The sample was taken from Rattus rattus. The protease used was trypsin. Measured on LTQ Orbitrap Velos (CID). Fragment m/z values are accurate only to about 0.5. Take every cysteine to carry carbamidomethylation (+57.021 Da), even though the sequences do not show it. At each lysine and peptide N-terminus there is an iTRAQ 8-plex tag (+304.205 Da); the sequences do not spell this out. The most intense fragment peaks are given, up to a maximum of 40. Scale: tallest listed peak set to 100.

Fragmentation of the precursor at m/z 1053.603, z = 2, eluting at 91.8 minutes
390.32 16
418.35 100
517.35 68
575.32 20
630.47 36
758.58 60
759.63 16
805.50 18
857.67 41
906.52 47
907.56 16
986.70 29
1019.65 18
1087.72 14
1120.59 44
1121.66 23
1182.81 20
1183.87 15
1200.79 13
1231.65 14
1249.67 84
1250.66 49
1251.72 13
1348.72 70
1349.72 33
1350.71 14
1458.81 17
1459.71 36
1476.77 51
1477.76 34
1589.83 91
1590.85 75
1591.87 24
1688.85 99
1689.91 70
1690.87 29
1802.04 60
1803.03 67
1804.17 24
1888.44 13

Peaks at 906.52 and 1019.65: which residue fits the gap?
The gap is 113.13, which matches leucine or isoleucine (L/I), residue mass 113.08.

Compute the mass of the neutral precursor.
M = (m/z − 1.00728) × 2 = 2105.191 Da.

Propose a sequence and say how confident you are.
LVLQVETLTTELSAER 0.99

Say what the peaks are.
390.32,a(1)
418.35,b(1)
517.35,b(2)
575.32,y(5)
630.47,b(3)
758.58,b(4)
759.63,b(4)+i
805.50,y(7)
857.67,b(5)
906.52,y(8)
907.56,y(8)+i
986.70,b(6)
1019.65,y(9)
1087.72,b(7)
1120.59,y(10)
1121.66,y(10)+i
1182.81,b(8)-H2O
1183.87,b(8)-H2O+i
1200.79,b(8)
1231.65,y(11)-H2O
1249.67,y(11)
1250.66,y(11)+i
1348.72,y(12)
1349.72,y(12)+i
1458.81,y(13)-H2O
1459.71,y(13)-NH3
1476.77,y(13)
1477.76,y(13)+i
1589.83,y(14)
1590.85,y(14)+i
1688.85,y(15)
1689.91,y(15)+i